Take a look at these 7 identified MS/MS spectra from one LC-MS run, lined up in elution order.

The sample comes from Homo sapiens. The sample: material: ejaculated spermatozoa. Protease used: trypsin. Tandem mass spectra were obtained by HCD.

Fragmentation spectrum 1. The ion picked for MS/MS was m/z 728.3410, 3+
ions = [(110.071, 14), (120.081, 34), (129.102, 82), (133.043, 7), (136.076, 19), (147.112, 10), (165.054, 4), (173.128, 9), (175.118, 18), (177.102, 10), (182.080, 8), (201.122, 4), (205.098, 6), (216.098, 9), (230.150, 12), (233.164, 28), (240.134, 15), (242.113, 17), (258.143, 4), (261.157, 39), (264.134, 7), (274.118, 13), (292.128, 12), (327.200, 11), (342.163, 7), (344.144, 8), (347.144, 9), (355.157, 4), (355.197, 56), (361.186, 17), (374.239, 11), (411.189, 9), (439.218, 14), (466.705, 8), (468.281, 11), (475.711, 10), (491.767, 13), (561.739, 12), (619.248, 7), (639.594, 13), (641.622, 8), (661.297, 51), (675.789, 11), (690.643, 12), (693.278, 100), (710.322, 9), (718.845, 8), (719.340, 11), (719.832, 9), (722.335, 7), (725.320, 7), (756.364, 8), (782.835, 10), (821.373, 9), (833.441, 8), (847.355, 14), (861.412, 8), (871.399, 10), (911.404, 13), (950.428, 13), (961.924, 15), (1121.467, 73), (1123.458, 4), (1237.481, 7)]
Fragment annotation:
| m/z | ion |
|---|---|
| 175.118 | y1 +R |
| 693.278 | y5 |
| 347.144 | y5 2+ |
| 821.373 | y6 +K |
| 411.189 | y6 2+ |
| 950.428 | y7 +E |
| 475.711 | y7 2+ |
| 561.739 | y9 2+ +GD |
| 1237.481 | y10 +D |
| 619.248 | y10 2+ |
| 675.789 | y11 2+ +L |
| 725.320 | y12 2+ +V |
| 782.835 | y13 2+ +D |
| 847.355 | y14 2+ +E |
| 911.404 | y15 2+ +K |
| 961.924 | y16 2+ +T |
| 641.622 | y16 3+ |
| 690.643 | y17 3+ +F |
| 261.157 | b2 +LF |
| 833.441 | b7 |
| 466.705 | y7-H2O 2+ |
| 233.164 | a2 |
| 722.335 | precursor-H2O 3+ |
| 327.200 | internal-KPT |
| 344.144 | internal-EDV |
| 355.197 | internal-EKP |
| 120.081 | imm. F |
| 133.043 | imm. C(cam) |
Interpretation: LFTKEDVLDGDEKPTC[Carbamidomethyl]C[Carbamidomethyl]R
Certainty: firm, 99%

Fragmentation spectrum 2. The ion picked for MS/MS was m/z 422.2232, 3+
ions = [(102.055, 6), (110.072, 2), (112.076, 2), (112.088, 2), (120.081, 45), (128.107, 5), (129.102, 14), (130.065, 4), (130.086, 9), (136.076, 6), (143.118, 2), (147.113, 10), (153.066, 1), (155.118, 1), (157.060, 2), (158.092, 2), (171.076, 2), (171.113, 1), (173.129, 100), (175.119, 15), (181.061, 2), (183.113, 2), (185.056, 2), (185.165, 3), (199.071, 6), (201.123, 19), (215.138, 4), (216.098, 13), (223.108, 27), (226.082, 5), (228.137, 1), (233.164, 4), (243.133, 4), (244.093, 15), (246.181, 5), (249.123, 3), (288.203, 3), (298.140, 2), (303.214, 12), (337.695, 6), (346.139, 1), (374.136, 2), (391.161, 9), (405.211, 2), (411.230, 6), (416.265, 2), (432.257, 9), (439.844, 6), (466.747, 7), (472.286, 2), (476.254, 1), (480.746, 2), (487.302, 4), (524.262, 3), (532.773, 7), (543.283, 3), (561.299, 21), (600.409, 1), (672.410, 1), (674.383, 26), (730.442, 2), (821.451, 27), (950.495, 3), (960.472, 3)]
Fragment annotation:
| m/z | ion |
|---|---|
| 175.119 | y1 +R |
| 303.214 | y2 +K |
| 432.257 | y3 +E |
| 561.299 | y4 +E |
| 674.383 | y5 +L |
| 337.695 | y5 2+ |
| 821.451 | y6 +F |
| 411.230 | y6 2+ |
| 950.495 | y7 +E |
| 532.773 | y8 2+ +N |
| 201.123 | b2 +SL |
| 158.092 | y1-NH3 |
| 543.283 | y4-H2O |
| 466.747 | y7-H2O 2+ |
| 524.262 | y8-NH3 2+ |
| 183.113 | b2-H2O |
| 298.140 | b3-NH3 |
| 173.129 | a2 |
| 215.138 | internal-LE-CO |
| 216.098 | internal-NE-CO |
| 226.082 | internal-NE-H2O |
| 243.133 | internal-LE |
| 244.093 | internal-NE |
| 391.161 | internal-NEF |
| 102.055 | imm. E |
| 112.088 | imm. R-NH3 |
| 120.081 | imm. F |
Interpretation: SLNEFLEEKR
Certainty: firm, 99%

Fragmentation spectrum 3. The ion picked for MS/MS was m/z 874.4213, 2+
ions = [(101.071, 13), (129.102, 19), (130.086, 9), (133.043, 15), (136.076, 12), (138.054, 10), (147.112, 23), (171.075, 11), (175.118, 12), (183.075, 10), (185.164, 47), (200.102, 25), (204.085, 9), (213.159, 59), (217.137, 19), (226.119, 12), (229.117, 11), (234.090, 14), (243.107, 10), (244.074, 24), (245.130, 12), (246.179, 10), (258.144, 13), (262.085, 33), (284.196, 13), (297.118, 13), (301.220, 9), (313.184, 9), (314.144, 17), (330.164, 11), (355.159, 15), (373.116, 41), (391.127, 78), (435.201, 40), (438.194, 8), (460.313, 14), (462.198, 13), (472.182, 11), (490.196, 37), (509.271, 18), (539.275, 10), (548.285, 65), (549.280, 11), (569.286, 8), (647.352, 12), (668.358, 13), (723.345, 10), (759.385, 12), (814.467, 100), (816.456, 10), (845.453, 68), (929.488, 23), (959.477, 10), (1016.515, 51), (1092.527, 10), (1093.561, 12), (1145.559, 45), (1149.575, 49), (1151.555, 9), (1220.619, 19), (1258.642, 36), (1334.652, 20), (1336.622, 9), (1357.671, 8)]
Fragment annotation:
| m/z | ion |
|---|---|
| 147.112 | y1 +K |
| 435.201 | y3 +C[Carbamidomethyl]Q |
| 548.285 | y4 +L |
| 647.352 | y5 +V |
| 845.453 | y7 +PT |
| 1016.515 | y9 +GN |
| 1145.559 | y10 +E |
| 1258.642 | y11 +L |
| 262.085 | b2 +C[Carbamidomethyl]T |
| 391.127 | b3 +E |
| 490.196 | b4 +V |
| 129.102 | y1-H2O |
| 130.086 | y1-NH3 |
| 258.144 | y2-NH3 |
| 244.074 | b2-H2O |
| 373.116 | b3-H2O |
| 472.182 | b4-H2O |
| 133.043 | a1 |
| 234.090 | a2 |
| 462.198 | a4 |
| 185.164 | internal-VL-CO |
| 213.159 | internal-VL |
| 229.117 | internal-EV |
| 330.164 | internal-TEV |
| 101.071 | imm. Q |
Interpretation: C[Carbamidomethyl]TEVLEGNPTVLC[Carbamidomethyl]QK
Certainty: firm, 99%

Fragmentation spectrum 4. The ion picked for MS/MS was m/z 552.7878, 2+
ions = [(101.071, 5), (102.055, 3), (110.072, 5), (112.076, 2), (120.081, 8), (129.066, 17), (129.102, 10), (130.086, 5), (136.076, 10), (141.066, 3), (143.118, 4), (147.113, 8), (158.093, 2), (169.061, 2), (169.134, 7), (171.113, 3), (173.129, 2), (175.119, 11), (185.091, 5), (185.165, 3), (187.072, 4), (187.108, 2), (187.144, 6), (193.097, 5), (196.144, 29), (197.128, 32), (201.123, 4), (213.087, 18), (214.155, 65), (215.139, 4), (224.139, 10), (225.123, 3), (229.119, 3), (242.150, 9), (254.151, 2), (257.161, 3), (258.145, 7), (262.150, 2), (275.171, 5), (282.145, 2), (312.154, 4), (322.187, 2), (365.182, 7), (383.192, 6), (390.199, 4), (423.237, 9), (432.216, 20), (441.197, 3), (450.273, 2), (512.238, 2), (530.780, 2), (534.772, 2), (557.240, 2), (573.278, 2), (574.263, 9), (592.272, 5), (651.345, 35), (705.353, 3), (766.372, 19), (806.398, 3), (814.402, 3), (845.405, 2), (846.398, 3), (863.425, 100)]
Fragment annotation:
| m/z | ion |
|---|---|
| 175.119 | y1 +R |
| 322.187 | y2 +F |
| 423.237 | y3 +T |
| 651.345 | y5 +VE |
| 766.372 | y6 +D |
| 863.425 | y7 +P |
| 432.216 | y7 2+ |
| 242.150 | b2 +QI |
| 158.093 | y1-NH3 |
| 846.398 | y7-NH3 |
| 224.139 | b2-H2O |
| 225.123 | b2-NH3 |
| 101.071 | a1 |
| 214.155 | a2 |
| 185.091 | internal-PD-CO |
| 201.123 | internal-VE-CO |
| 213.087 | internal-PD |
| 229.119 | internal-VE |
| 312.154 | internal-PDV |
| 441.197 | internal-PDVE |
| 102.055 | imm. E |
| 120.081 | imm. F |
Interpretation: QIPDVETFR
Certainty: firm, 99%

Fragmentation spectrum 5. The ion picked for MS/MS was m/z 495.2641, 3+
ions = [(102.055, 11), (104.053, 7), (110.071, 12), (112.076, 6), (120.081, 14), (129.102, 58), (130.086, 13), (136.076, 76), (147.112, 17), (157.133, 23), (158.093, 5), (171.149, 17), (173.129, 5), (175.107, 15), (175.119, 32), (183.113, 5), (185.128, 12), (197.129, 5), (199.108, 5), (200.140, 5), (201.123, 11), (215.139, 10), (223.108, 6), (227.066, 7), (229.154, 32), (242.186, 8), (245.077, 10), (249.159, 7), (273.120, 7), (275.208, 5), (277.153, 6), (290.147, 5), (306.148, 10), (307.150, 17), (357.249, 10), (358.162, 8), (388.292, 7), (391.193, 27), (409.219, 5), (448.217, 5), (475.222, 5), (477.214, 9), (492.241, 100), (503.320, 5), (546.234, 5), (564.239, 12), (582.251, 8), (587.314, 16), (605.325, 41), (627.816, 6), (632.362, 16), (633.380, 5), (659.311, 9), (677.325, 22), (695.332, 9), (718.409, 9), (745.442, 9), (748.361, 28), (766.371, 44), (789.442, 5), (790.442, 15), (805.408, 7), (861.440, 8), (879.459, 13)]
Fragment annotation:
| m/z | ion |
|---|---|
| 175.119 | y1 +R |
| 290.147 | y2 +D |
| 391.193 | y3 +T |
| 492.241 | y4 +T |
| 605.325 | y5 +L |
| 718.409 | y6 +L |
| 789.442 | y7 +A |
| 245.077 | b2 +ED |
| 358.162 | b3 +I |
| 582.251 | b5 +HS |
| 695.332 | b6 +L |
| 766.371 | b7 +A |
| 879.459 | b8 +L |
| 158.093 | y1-NH3 |
| 273.120 | y2-NH3 |
| 587.314 | y5-H2O |
| 227.066 | b2-H2O |
| 564.239 | b5-H2O |
| 677.325 | b6-H2O |
| 748.361 | b7-H2O |
| 861.440 | b8-H2O |
| 102.055 | a1 |
| 157.133 | internal-LA-CO |
| 173.129 | internal-SL-CO |
| 183.113 | internal-SL-H2O |
| 185.128 | internal-LA |
| 197.129 | internal-LT-H2O |
| 201.123 | internal-SL |
| 215.139 | internal-LT |
| 409.219 | internal-HSLA |
| 110.071 | imm. H |
Interpretation: EDIHSLALLTTDR
Certainty: firm, 99%

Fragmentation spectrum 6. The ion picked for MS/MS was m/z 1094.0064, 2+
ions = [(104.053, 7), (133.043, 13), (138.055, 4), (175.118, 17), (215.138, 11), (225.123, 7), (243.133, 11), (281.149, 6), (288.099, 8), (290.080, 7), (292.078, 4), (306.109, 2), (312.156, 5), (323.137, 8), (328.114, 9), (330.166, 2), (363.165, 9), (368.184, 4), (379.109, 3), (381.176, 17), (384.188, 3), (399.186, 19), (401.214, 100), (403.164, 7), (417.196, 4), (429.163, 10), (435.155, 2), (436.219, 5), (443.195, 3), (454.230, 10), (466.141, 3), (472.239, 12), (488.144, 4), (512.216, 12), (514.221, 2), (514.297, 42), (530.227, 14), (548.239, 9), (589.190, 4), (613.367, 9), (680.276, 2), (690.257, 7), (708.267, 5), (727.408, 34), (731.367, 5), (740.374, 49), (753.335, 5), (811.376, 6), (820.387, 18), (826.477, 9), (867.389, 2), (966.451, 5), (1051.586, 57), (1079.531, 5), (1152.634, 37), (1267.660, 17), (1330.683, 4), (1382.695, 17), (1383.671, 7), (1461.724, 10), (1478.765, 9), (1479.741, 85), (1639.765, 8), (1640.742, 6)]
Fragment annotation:
| m/z | ion |
|---|---|
| 175.118 | y1 +R |
| 401.214 | y3 +PE |
| 514.297 | y4 +L |
| 613.367 | y5 +V |
| 727.408 | y6 +N |
| 826.477 | y7 +V |
| 1051.586 | y9 +PQ |
| 1152.634 | y10 +T |
| 1267.660 | y11 +D |
| 1382.695 | y12 +N[Deamidated] |
| 1479.741 | y13 +P |
| 740.374 | y13 2+ |
| 1639.765 | y14 +C[Carbamidomethyl] |
| 820.387 | y14 2+ |
| 243.133 | b2 +EL |
| 330.166 | b3 +S |
| 417.196 | b4 +S |
| 548.239 | b5 +M |
| 708.267 | b6 +C[Carbamidomethyl] |
| 384.188 | y3-NH3 |
| 1461.724 | y13-H2O |
| 731.367 | y13-H2O 2+ |
| 811.376 | y14-H2O 2+ |
| 225.123 | b2-H2O |
| 312.156 | b3-H2O |
| 399.186 | b4-H2O |
| 530.227 | b5-H2O |
| 690.257 | b6-H2O |
| 215.138 | a2 |
| 680.276 | a6 |
| 288.099 | internal-SSM-H2O |
| 292.078 | internal-MC[Carbamidomethyl] |
| 306.109 | internal-SSM |
| 328.114 | internal-PN[Deamidated]D |
| 379.109 | internal-SMC[Carbamidomethyl] |
| 429.163 | internal-PN[Deamidated]DT |
| 466.141 | internal-SSMC[Carbamidomethyl] |
| 488.144 | internal-C[Carbamidomethyl]PN[Deamidated]D |
| 104.053 | imm. M |
| 133.043 | imm. C(cam) |
Interpretation: ELSSMC[Carbamidomethyl]PN[Deamidated]DTPQVNVLPER
Certainty: firm, 99%

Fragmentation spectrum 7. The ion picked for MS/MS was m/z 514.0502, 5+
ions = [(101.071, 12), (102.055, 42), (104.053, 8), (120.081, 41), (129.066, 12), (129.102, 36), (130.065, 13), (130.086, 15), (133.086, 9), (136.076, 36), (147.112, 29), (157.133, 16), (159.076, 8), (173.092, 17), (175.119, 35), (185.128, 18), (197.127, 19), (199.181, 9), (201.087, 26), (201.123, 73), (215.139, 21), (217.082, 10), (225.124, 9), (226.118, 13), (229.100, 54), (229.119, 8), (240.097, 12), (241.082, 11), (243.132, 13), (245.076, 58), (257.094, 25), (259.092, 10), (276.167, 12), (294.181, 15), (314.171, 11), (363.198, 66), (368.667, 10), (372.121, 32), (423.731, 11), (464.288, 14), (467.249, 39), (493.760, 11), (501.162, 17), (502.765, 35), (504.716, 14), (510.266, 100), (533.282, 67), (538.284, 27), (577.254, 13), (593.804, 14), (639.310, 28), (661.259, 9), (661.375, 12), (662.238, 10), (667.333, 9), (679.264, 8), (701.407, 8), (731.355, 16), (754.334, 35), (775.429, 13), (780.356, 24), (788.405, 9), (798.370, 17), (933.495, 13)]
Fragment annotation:
| m/z | ion |
|---|---|
| 175.119 | y1 +R |
| 533.282 | y4 +PNF |
| 661.375 | y5 +K |
| 423.731 | y7 2+ +AN |
| 933.495 | y8 +S |
| 467.249 | y8 2+ |
| 502.765 | y9 2+ +A |
| 538.284 | y10 2+ +A |
| 731.355 | y13 2+ +EEQ |
| 679.264 | b7 |
| 493.760 | y9-H2O 2+ |
| 593.804 | y11-NH3 2+ |
| 661.259 | b7-H2O |
| 662.238 | b7-NH3 |
| 314.171 | internal-LAE |
| 101.071 | imm. Q |
| 102.055 | imm. E |
| 120.081 | imm. F |
| 136.076 | imm. Y |
Interpretation: YSNDGAALAELEEQAASANKPNFR
Certainty: good, 90%